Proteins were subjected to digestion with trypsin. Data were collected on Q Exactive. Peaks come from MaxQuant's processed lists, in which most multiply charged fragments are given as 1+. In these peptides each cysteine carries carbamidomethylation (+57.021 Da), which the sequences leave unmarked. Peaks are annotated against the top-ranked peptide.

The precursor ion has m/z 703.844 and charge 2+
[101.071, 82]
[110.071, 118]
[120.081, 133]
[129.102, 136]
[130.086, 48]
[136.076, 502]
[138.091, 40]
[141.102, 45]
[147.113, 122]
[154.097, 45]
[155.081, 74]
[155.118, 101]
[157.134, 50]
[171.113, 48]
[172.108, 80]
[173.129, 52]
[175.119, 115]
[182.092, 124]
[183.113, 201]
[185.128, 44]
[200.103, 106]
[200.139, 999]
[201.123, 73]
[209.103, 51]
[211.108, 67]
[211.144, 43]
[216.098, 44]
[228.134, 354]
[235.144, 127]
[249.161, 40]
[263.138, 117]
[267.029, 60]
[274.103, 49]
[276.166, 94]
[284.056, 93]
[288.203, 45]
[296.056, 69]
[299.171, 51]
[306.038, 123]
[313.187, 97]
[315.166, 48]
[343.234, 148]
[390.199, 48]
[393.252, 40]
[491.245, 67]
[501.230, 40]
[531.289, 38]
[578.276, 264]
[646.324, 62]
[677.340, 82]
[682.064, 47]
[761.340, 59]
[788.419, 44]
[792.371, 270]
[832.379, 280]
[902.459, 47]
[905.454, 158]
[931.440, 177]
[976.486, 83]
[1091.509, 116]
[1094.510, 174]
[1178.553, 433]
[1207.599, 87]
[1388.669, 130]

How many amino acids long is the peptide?
It contains 12 residues.

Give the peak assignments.
175.12 [y1 +R], 288.20 [y2 +I], 531.29 [y4 +NE], 761.34 [y6 +DD], 832.38 [y7 +A], 931.44 [y8 +V], 1094.51 [y9 +Y], 1207.60 [y10 +L], 200.10 [b2 +QA], 313.19 [b3 +L], 182.09 [b2-H2O], 101.07 [a1], 172.11 [a2], 136.08 [immonium Y]

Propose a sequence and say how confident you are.
  QALYVADDNEIR, 90%

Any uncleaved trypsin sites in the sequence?
No missed sites.